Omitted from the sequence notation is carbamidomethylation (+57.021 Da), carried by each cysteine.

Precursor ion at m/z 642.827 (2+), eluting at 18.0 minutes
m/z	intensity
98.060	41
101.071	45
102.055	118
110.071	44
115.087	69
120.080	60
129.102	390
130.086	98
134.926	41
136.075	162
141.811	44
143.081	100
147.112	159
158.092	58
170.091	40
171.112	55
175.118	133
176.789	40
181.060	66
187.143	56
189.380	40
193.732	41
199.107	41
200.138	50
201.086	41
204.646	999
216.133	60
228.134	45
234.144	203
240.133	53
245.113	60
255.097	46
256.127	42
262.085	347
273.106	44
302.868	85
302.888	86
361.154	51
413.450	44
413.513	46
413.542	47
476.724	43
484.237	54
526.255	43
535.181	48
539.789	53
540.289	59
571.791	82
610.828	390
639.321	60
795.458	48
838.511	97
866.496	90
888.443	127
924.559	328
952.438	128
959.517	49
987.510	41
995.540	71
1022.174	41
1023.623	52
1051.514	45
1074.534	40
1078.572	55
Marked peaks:
m/z 147.112: y1+
m/z 234.144: y2+
m/z 484.237: y4+
m/z 795.458: y7+
m/z 866.496: y8+
m/z 995.540: y9+
m/z 571.791: y10++
m/z 143.081: b2+
m/z 952.438: b9+
m/z 1051.514: b10+
m/z 129.102: y1-H2O+
m/z 130.086: y1-NH3+
m/z 216.133: y2-H2O+
m/z 1078.572: y10-CH4SO+
m/z 539.789: y10-CH4SO++
m/z 888.443: b9-CH4SO+
m/z 987.510: b10-CH4SO+
m/z 115.087: a2+
m/z 610.828: prec-CH4SO++
m/z 102.055: E immonium
m/z 540.289: y10-CH4SO++ isotope
Top hit: AAM[Oxidation]EALVVEVSK, carrying a sodium ion in place of a proton (+21.982 Da) at an undetermined site (prob. 90%)
Protein: ATP-dependent RNA helicase A (Dhx9, O70133); Location: 1106-1117; Precursor neutral mass: 1283.639 Da

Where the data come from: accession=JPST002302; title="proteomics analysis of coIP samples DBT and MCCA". The sample was taken from Mus musculus. The sample was digested using trypsin. MS/MS on Q Exactive, fragmentation by HCD.